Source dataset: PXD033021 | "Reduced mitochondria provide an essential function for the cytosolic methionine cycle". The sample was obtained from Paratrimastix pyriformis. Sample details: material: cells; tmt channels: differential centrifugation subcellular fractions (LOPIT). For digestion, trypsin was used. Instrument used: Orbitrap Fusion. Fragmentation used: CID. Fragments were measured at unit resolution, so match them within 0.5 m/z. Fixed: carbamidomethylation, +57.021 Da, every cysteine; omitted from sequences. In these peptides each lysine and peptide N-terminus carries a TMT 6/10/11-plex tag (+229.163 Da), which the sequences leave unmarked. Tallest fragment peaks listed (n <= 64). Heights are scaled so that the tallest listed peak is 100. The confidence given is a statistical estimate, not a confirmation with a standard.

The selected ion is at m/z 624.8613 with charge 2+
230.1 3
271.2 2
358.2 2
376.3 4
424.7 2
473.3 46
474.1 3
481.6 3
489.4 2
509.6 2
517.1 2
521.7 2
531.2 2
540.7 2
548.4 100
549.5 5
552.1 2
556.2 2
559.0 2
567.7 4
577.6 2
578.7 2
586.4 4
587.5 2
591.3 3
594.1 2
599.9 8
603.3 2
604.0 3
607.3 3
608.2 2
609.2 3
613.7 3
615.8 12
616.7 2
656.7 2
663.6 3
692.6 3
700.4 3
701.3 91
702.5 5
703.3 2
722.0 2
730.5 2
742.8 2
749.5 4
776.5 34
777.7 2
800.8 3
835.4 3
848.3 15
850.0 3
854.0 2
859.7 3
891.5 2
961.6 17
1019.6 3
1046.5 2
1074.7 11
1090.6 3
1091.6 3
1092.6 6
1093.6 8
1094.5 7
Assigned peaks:
y4: 548.4
y6: 776.5
y7: 891.5
b2: 358.2
b3: 473.3
b4: 586.4
b5: 701.3
b6: 848.3
b7: 961.6
b8: 1074.7
y2-NH3: 271.2
prec-H2O++: 615.8
b3 isotope: 474.1
y4 isotope: 549.5
b4 isotope: 587.5
b5 isotope: 702.5
Match: GADLDFLLR
Confidence in the match: very strong, 99%
Modifications: only the fixed ones; Theoretical neutral mass: 1247.7077 Da; Precursor mass error: +0.3 ppm; Explained intensity: 71%; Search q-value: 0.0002; Source protein: S-adenosyl-L-methionine-dependent methyltransferase (PAPYR_7631, A0ABQ8UH17); Protein positions: 167-175; Neutral mass: 1247.708 Da; Residues whose order the peaks leave open: G1-A2